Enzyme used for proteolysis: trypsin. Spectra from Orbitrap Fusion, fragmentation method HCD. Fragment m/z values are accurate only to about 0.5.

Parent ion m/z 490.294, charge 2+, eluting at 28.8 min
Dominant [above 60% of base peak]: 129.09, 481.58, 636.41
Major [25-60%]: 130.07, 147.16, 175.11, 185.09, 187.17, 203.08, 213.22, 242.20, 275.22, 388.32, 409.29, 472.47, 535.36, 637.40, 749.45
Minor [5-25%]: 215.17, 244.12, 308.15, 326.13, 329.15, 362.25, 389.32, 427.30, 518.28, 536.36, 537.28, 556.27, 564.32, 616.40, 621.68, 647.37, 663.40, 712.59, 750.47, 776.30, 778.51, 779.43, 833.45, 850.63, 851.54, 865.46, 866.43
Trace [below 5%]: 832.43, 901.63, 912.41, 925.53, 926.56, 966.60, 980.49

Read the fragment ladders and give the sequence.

The precursor ion (m/z 490.294, charge 2+) has a neutral mass of 978.573 Da.

For the y series, read from the C-terminus and start from water plus a proton (19.018):
y1 147.16: +128.14 = K/Q
y2 275.22: +128.06 = K/Q
y3 388.32: +113.10 = L/I
y4 535.36: +147.04 = F
y5 636.41: +101.05 = T
y6 749.45: +113.04 = L/I
y7 850.63: +101.18 = T
Gap from the last y ion to MH+: 128.95 = E

For the matched peptide, ETLTFLKK, the calculated mass is 978.575 Da. Telling L from I or K from Q takes more than these masses.

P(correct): 99%
What each peak is: 129.09 = y1-H2O | 147.16 = y1 | 203.08 = a2 | 213.22 = b2-H2O | 275.22 = y2 | 326.13 = b3-H2O | 388.32 = y3 | 427.30 = b4-H2O | 481.58 = parent-H2O^2 | 518.28 = y4-NH3 | 535.36 = y4 | 536.36 = y4 iso1 | 564.32 = a5 | 636.41 = y5 | 637.40 = y5 iso1 | 749.45 = y6 | 750.47 = y6 iso1 | 832.43 = y7-H2O | 833.45 = b7 | 850.63 = y7 | 851.54 = y7 iso1